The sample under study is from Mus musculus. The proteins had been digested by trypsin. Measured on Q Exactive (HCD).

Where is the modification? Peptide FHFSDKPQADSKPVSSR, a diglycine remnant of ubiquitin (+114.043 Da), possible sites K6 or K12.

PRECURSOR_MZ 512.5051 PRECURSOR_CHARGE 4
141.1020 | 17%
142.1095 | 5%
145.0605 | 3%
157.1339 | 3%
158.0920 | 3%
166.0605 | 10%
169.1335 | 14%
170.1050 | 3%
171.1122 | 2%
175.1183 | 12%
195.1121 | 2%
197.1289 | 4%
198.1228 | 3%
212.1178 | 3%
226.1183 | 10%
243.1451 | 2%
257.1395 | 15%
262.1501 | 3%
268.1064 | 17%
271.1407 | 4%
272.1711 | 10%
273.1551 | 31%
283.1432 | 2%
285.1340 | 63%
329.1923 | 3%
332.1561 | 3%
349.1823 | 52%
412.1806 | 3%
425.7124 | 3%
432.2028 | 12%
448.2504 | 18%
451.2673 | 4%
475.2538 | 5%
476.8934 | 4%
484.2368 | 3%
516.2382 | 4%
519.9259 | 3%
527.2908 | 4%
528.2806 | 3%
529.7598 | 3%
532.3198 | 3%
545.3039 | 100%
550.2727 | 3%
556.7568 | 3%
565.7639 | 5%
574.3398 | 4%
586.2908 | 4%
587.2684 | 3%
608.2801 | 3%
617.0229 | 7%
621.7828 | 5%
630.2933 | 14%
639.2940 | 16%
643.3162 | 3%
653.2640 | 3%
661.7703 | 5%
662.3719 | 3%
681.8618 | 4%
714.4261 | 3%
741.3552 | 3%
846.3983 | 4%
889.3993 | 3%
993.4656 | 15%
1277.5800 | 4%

ion(s): b9++ at 529.7598 and b10++ at 587.2684 | fits: K12 | does not fit: K6. Site assignment: K12 (FHFSDKPQADSK[GG]PVSSR).

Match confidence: firm, 99%
Fragment matches: y1-NH3 = 158.09; int. PV-CO = 169.13; y1 = 175.12; int. PV = 197.13; int. PQ-CO = 198.12; int. PQ = 226.12; a2 = 257.14; y2 = 262.15; y5++ = 273.16; b2 = 285.13; y3-NH3 = 332.16; y3 = 349.18; int. PQAD = 412.18; b3 = 432.20; y4 = 448.25; int. ADSK[GG] = 516.24; y5-H2O = 527.29; y5-NH3 = 528.28; b9++ = 529.76; y5 = 545.30; y10-NH3++ = 586.29; b10++ = 587.27; b11-H2O++ = 621.78; int. PQADSK[GG] = 741.36